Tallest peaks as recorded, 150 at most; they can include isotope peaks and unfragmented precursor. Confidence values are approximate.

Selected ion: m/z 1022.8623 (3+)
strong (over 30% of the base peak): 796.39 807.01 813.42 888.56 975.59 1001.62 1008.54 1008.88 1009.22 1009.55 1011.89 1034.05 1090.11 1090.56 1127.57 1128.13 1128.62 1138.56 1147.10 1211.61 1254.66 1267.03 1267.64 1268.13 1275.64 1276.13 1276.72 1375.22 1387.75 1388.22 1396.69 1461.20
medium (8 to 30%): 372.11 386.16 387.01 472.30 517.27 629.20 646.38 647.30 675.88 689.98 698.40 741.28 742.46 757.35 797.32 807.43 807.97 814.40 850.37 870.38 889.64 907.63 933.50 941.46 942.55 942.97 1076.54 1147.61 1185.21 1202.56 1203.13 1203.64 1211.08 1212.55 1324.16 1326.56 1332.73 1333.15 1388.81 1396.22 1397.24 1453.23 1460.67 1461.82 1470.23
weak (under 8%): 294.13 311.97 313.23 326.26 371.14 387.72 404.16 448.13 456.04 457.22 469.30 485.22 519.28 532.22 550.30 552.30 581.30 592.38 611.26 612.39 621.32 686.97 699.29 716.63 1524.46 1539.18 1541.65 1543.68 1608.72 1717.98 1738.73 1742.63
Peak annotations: 386.16 y3-H2O, 404.16 y3, 456.04 b4, 517.27 y4, 552.30 b5-NH3, 592.38 b10++, 646.38 y5, 647.30 y5 13C, 698.40 b6, 699.29 b6 13C, 742.46 y12++, 757.35 y6-H2O, 796.39 b7-NH3, 797.32 b7-NH3 13C, 807.01 y13++, 813.42 b7, 814.40 b7 13C, 870.38 b15++ or y7-H2O, 888.56 y7, 889.64 y7 13C, 933.50 y16-H2O++, 942.55 y16++, 1001.62 y8, 1090.11 b19++, 1127.57 y19++, 1147.10 b20++, 1185.21 y20++, 1211.61 b21++, 1254.66 b11, 1276.13 b22++, 1396.69 b24++, 1461.20 b25++
Rank 1: (+43.01)-GRAQLEDLQEAAEERINVLLEEIQEK [0.80]
Measured neutral mass: 3065.565 Da

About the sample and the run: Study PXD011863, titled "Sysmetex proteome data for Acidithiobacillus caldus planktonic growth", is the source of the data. Derived from Acidithiobacillus caldus. Sample conditions: material: planktonic cells. Protease: trypsin. Instrument = LTQ Orbitrap Elite. The fragment scans are low resolution (about ±0.5 m/z).